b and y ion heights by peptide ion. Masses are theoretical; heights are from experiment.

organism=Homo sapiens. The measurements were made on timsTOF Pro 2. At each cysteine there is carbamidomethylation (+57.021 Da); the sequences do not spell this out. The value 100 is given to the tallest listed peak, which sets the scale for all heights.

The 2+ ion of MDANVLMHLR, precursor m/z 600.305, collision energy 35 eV
247.075	39	b2
318.112	61	b3
425.262	61	y3
432.155	49	b4
531.223	100	b5
556.302	48	y4
644.307	49	b6
669.386	88	y5
768.455	54	y6
882.498	69	y7
953.535	41	y8
1025.491	29	b9
1068.562	41	y9

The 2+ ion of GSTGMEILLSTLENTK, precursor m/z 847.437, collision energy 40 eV
248.160	55	y2
303.130	57	b4
362.203	75	y3
434.170	43	b5
491.246	54	y4
563.213	62	b6
604.330	68	y5
676.297	69	b7
705.378	28	y6
789.381	56	b8
792.410	50	y7
902.465	100	b9
905.494	54	y8
989.497	24	b10
1018.578	38	y9
1131.662	39	y10
1203.629	21	b12
1260.705	51	y11

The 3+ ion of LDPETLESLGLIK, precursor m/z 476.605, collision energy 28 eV
326.171	55	b3
430.302	55	y4
455.214	5	b4
543.386	65	y5
556.261	48	b5
600.348	68	y11^2
630.419	100	y6
669.345	42	b6
759.461	45	y7
798.388	28	b7
872.545	22	y8
885.420	76	b8
973.593	61	y9
1102.635	62	y10